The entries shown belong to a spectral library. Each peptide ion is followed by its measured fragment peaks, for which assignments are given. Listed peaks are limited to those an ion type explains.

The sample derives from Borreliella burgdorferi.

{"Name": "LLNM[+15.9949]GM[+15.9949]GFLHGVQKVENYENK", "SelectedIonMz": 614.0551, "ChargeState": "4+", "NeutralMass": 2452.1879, "ions": [[110.071, 253, "immonium H"], [120.081, 213, "immonium F"], [129.102, 797, "y1-H2O+"], [130.087, 182, "y1-NH3+"], [136.076, 265, "immonium Y"], [147.113, 273, "y1+"], [199.181, 1000, "a2+"], [200.140, 67, "LN-CO internal"], [205.065, 79, "M[+15.9949]G internal"], [227.176, 273, "b2+"], [228.135, 96, "LN internal"], [244.130, 117, "y2-NH3+"], [261.157, 445, "y2+"], [262.086, 267, "NM[+15.9949] internal"], [341.220, 120, "b3+"], [372.190, 79, "y3-H2O+"], [553.264, 101, "y4+"], [654.335, 107, "y11++"], [654.838, 147, "y11++ isotope"], [667.309, 202, "y5+"], [722.866, 184, "y12++"], [778.346, 88, "y6-H2O+"], [779.409, 133, "y13++"], [796.352, 368, "y6+"], [881.454, 324, "y15++"], [895.421, 319, "y7+"], [951.486, 221, "y17-CH4SO++"], [983.485, 239, "y17++"], [1023.516, 163, "y8+"], [1134.557, 83, "y9-NH3+"], [1151.575, 86, "y9+"], [1307.665, 168, "y11+"]]}
Probability correct: 0.99

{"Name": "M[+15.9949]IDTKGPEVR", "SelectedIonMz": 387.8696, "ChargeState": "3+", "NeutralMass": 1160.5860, "ions": [[84.045, 109, "immonium E-H2O"], [84.081, 632, "immonium K-NH3"], [86.097, 488, "immonium L/I"], [102.055, 131, "immonium E"], [175.119, 308, "y1+"], [197.129, 74, "b2-CH4SO+"], [233.132, 169, "a2+"], [250.646, 164, "y4++"], [274.188, 310, "y2+"], [312.156, 100, "b3-CH4SO+"], [343.204, 139, "y6++"], [366.538, 125, "p-CH4SO+++"], [393.728, 93, "y7++"], [403.231, 188, "y3+"], [451.242, 91, "y8++"], [500.284, 334, "y4+"], [557.305, 1000, "y5+"], [685.400, 114, "y6+"]]}
Probability correct: 0.99

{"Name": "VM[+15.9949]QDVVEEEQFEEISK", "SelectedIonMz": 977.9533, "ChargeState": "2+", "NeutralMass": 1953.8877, "ions": [[120.081, 166, "immonium F"], [129.102, 152, "y1-H2O+"], [147.113, 194, "y1+"], [234.145, 396, "y2+"], [244.093, 180, "QD internal"], [247.112, 637, "b2+"], [276.102, 194, "M[+15.9949]Q internal"], [343.162, 203, "QDV internal"], [347.230, 169, "y3+"], [375.171, 156, "b3+"], [391.129, 299, "M[+15.9949]QD internal"], [426.200, 176, "b4-CH4SO+"], [462.203, 116, "a4+"], [476.273, 191, "y4+"], [490.198, 759, "b4+"], [525.268, 131, "b5-CH4SO+"], [561.270, 249, "a5+"], [589.267, 328, "b5+"], [605.316, 251, "y5+"], [752.383, 285, "y6+"], [880.444, 168, "y7+"], [1009.486, 291, "y8+"], [1138.529, 506, "y9+"], [1249.561, 212, "y10-H2O+"], [1267.570, 920, "y10+"], [1366.639, 1000, "y11+"], [1465.706, 262, "y12+"], [1580.733, 254, "y13+"], [1581.736, 288, "y13+ isotope"], [1691.777, 209, "y14-NH3+"], [1708.791, 230, "y14+"]]}
Probability correct: 0.99

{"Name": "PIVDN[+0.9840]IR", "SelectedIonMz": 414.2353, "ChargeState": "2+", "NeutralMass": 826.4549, "ions": [[86.097, 114, "immonium L/I"], [112.087, 18, "immonium R-NH3"], [158.093, 63, "y1-NH3+"], [175.120, 211, "y1+"], [183.150, 1000, "a2+"], [211.145, 229, "b2+"], [271.178, 79, "y2-NH3+"], [288.204, 352, "y2+"], [330.131, 85, "VDN[+0.9840] internal"], [443.216, 33, "IVDN[+0.9840] internal"], [599.317, 14, "y5-H2O+"], [600.303, 25, "y5-NH3+"], [617.327, 889, "y5+"], [713.389, 13, "y6-NH3+"], [730.412, 506, "y6+"]]}
Probability correct: 0.99